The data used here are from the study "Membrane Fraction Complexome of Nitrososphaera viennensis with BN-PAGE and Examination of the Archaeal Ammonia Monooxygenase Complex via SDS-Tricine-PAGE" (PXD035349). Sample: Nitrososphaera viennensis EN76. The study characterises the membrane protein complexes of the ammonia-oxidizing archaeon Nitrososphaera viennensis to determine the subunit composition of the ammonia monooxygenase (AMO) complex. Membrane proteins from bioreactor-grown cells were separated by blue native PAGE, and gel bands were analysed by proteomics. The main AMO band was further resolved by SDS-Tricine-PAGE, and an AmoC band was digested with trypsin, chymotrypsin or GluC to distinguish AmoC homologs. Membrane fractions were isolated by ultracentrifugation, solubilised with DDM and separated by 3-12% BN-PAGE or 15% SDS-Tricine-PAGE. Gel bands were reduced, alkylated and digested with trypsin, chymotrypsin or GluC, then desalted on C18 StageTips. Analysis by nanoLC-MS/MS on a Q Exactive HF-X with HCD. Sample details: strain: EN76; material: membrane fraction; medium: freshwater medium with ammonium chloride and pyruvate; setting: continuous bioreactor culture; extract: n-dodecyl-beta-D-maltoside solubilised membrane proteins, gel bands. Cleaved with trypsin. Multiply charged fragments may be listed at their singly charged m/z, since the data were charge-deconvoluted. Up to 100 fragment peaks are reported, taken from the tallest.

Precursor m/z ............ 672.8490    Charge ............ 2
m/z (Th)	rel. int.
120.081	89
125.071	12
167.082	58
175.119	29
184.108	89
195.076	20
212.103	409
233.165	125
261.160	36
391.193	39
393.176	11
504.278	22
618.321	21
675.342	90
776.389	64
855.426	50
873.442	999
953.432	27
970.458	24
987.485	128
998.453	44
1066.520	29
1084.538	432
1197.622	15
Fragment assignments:
m/z 175.119: y1 +R
m/z 391.193: y3 +SE
m/z 504.278: y4 +L
m/z 618.321: y5 +N
m/z 675.342: y6 +G
m/z 776.389: y7 +T
m/z 873.442: y8 +P
m/z 987.485: y9 +N
m/z 1084.538: y10 +P
m/z 1197.622: y11 +L
m/z 261.160: b2 +FL
m/z 855.426: y8-H2O
m/z 970.458: y9-NH3
m/z 1066.520: y10-H2O
m/z 233.165: a2
m/z 184.108: int(PN-CO)
m/z 212.103: int(PN)
m/z 120.081: immonium F
Peptide candidates:
1) FLPNPTGNLSER | secure, 99%
Modified residues: none
Calculated mass: 1343.6834 Da
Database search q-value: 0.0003
Source protein: Putative Rieske 2Fe-2S domain cytochrome b6-f complex iron-sulfur subunit (petC, A0A060HFV1)
Protein's organism: Nitrososphaera viennensis
Precursor neutral mass: 1343.683 Da
Order not shown by the fragments: S10-E11